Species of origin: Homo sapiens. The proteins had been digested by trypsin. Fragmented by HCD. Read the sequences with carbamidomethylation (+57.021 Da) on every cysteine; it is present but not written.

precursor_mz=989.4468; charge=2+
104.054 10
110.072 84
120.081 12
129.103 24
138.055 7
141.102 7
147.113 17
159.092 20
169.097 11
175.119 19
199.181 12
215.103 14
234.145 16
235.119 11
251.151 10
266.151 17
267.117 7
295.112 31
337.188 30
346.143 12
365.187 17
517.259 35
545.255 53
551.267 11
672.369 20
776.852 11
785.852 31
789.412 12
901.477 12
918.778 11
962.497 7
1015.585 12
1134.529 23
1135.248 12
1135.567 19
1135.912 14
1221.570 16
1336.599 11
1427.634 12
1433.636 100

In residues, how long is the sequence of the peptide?
Length: 17 residues.

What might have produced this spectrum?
{"MYIHPDSPATGEQWMSK": "98%"}

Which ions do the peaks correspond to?
- 104.054: immonium M
- 110.072: immonium H
- 129.103: y1-H2O
- 141.102: internal PA-CO
- 147.113: y1
- 159.092: immonium W
- 169.097: internal PA
- 234.145: y2
- 235.119: internal HP
- 251.151: internal IH
- 267.117: a2
- 295.112: b2
- 365.187: y3
- 517.259: a4
- 545.255: b4
- 551.267: y4
- 776.852: y14-H2O(2+)
- 785.852: y14(2+)
- 1134.529: y10
- 1221.570: y11
- 1336.599: y12
- 1427.634: b13
- 1433.636: y13

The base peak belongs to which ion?
m/z 1433.636 represents y13, namely the last 13 residues (PDSPATGEQWMSK), charge 1+.

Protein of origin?
T-box transcription factor TBX3 (TBX3, O15119), residues 184 to 200.